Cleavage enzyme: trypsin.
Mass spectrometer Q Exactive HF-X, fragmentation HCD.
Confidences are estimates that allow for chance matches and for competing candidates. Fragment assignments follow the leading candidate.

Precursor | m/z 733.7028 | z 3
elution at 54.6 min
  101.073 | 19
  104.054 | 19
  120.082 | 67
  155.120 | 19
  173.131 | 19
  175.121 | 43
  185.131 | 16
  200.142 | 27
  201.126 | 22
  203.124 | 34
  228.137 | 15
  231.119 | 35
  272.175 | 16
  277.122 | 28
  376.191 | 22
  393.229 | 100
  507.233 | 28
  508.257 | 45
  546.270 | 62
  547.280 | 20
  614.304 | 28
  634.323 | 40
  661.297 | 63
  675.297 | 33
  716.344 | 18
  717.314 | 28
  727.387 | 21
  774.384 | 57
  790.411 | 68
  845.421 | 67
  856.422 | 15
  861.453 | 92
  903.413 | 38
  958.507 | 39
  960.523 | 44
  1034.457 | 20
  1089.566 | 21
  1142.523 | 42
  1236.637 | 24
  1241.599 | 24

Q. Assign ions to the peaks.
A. 845.42 y8, 120.08 F immonium, 661.30 y6, 546.27 y5, 774.38 y7, 175.12 y1, 1142.52 b10, 958.51 y9, 614.30 b5, 1241.60 b11, 727.39 b6, 856.42 b7

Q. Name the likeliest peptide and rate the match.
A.
  DHTFILENGDVLALDGENAR [very high, 99%]
Further peaks fit a co-eluting peptide: VMFEVAGVSEATAR [z=2] - 231.12 b2, 507.23 b4, 634.32 y6, 790.41 y8, 861.45 y9, 960.52 y10, 1089.57 y11, 1236.64 y12